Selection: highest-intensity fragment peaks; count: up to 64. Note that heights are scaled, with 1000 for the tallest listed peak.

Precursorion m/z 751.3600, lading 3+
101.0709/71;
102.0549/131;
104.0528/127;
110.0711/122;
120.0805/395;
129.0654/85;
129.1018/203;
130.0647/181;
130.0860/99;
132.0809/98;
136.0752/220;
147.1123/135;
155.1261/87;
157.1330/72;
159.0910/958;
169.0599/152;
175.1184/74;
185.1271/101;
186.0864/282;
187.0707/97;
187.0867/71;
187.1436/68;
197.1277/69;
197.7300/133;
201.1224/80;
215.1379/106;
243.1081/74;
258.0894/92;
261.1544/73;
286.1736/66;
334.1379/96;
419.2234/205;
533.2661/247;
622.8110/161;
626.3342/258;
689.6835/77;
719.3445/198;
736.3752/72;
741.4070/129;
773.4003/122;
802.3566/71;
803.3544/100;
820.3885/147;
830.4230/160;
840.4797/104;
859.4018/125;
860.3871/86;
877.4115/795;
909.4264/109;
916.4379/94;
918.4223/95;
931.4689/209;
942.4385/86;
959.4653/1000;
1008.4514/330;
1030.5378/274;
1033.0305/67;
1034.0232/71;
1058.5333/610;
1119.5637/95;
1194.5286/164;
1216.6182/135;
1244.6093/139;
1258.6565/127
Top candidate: RLGNGQFGEVWMGTWNGNTK - 99%
PTMs: none; Chemical formula: C99H146N30O29S; Monoisotopic mass: 2251.0593 Da; Precursor error: -0.5 ppm; Intensity explained: 73%; Species: Homo sapiens; Precursor neutral mass: 2251.058 Da
Matched peaks: b9 at 959.4653, W immonium at 159.0910, y8 at 877.4115, b10 at 1058.5333, F immonium at 120.0805, y9 at 1008.4514, internal GQ at 186.0864, a10 at 1030.5378, b6 at 626.3342, y5 at 533.2661, a9 at 931.4689, y4 at 419.2234, y1-H2O at 129.1018, y6 at 719.3445, y10 at 1194.5286, b11++ at 622.8110, b8 at 830.4230, internal GE-H2O at 169.0599, y7 at 820.3885, b11 at 1244.6093, y1 at 147.1123, a11 at 1216.6182, E immonium at 102.0549, M immonium at 104.0528, y8-H2O at 859.4018, b7 at 773.4003, y1-NH3 at 130.0860, internal GE at 187.0707, internal FGE at 334.1379, b9-NH3 at 942.4385, y8-NH3 at 860.3871, Q immonium at 101.0709

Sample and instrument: In terms of species, the sample is from Homo sapiens. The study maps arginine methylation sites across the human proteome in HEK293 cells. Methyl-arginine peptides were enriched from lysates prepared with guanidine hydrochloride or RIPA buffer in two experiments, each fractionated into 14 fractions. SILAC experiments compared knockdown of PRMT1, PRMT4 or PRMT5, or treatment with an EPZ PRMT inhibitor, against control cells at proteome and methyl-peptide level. Sample conditions: strain: HEK293; material: cells; extract: total proteome; method: SILAC labelling; fraction: 10. The peptides come from proteins digested with trypsin. Method used for fragmentation: HCD.